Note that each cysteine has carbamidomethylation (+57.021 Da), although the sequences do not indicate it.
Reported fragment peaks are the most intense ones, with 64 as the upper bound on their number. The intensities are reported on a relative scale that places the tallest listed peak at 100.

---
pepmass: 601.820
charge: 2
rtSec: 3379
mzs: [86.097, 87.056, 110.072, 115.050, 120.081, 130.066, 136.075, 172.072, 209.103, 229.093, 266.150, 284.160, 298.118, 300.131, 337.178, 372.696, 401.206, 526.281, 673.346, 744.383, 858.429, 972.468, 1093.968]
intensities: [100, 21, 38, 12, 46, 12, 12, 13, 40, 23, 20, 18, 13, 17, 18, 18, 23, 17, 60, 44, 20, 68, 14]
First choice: HALGFFAGGNVI (prob. 99%)
Molecular formula: C57H83N15O14
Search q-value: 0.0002
Neutral mass: 1201.625 Da
Order not fixed by the main ion series: H1-A2, L3-F5, V11-I12
Matched peaks:
86.097: imm. L/I
87.056: imm. N
110.072: imm. H
115.050: GG internal
120.081: imm. F
172.072: GN internal
209.103: b2
229.093: GGN internal
300.131: AGGN internal
337.178: b6^2+
372.696: b7^2+
401.206: b8^2+
526.281: b5
673.346: b6
744.383: b7
858.429: b9
972.468: b10

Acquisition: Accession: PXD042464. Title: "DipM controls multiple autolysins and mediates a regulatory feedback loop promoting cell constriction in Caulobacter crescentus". This sample is of Caulobacter vibrioides origin. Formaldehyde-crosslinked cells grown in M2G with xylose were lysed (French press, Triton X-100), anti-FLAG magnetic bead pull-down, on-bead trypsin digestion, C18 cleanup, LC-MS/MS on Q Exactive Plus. Conditions of this sample: strain: NA1000 derivative; material: cells; extract: anti-FLAG co-immunoprecipitation after formaldehyde crosslinking. Protease used: trypsin. Measured on Q Exactive Plus (HCD).